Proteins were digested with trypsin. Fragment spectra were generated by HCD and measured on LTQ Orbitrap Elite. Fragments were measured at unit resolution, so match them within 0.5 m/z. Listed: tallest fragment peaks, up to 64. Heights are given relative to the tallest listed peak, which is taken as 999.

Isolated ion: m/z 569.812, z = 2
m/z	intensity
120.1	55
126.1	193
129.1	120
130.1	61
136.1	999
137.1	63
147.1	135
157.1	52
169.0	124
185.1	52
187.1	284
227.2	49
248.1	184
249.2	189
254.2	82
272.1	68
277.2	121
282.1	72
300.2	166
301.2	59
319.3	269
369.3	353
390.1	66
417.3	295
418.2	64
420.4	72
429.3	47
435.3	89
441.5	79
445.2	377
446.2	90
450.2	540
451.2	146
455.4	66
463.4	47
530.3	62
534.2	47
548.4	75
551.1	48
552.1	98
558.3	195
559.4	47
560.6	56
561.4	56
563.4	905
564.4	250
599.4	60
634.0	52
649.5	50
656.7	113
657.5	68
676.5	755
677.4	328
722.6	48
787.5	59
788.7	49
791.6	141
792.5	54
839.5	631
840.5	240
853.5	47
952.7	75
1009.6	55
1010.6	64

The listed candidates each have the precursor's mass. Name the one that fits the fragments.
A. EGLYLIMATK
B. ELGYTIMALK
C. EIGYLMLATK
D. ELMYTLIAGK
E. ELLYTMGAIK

A, which is EGLYLIMATK.

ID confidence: 99%
Ion assignments:
y1-H2O	129.1
imm Y	136.1
y1	147.1
b2-H2O	169.0
b2	187.1
y2	248.1
a3	272.1
b3-H2O	282.1
b3	300.2
y3	319.3
y7^2+	420.4
a4	435.3
b4-H2O	445.2
b4-H2O M+1	446.2
y4	450.2
y4 M+1	451.2
b4	463.4
a5	548.4
b5-H2O	558.3
b5-H2O M+1	559.4
y5	563.4
y5 M+1	564.4
y6	676.5
y6 M+1	677.4
y7	839.5
y7 M+1	840.5
y8	952.7
y9	1009.6